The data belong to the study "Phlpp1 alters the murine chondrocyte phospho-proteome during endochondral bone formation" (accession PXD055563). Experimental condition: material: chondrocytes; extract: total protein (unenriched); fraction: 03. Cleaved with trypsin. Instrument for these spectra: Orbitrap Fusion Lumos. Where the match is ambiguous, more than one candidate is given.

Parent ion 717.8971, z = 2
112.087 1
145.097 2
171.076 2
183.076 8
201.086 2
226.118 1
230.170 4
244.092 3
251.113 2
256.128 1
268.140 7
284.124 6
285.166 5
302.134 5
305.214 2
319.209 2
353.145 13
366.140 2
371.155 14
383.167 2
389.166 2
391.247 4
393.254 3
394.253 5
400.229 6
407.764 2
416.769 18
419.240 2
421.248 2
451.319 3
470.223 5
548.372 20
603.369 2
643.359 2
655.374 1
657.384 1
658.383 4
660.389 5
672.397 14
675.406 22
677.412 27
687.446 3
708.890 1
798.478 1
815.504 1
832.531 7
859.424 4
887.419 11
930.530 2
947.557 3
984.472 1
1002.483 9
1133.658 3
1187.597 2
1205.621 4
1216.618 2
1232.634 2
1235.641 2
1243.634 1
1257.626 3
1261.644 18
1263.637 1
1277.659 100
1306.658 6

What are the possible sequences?
1) (+42.01)-SATSVDQRPK(+304.21)	near certain

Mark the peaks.
y1 451.319, y2 548.372, y4 832.531, y5 947.557, y7 1133.658, b2 201.086, b3 302.134, b4 389.166, b8 887.419, b9 984.472, y3-17 687.446, y4-17 815.504, y5-17 930.530, b2-18 183.076, b3-18 284.124, b4-18 371.155, b5-18 470.223, a8 859.424, precursor-18(2+) 708.890, immonium R-17 112.087, intact tag 305.214

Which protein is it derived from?
YTH domain-containing family protein 3 (Ythdf3, Q8BYK6), residues 2 to 11.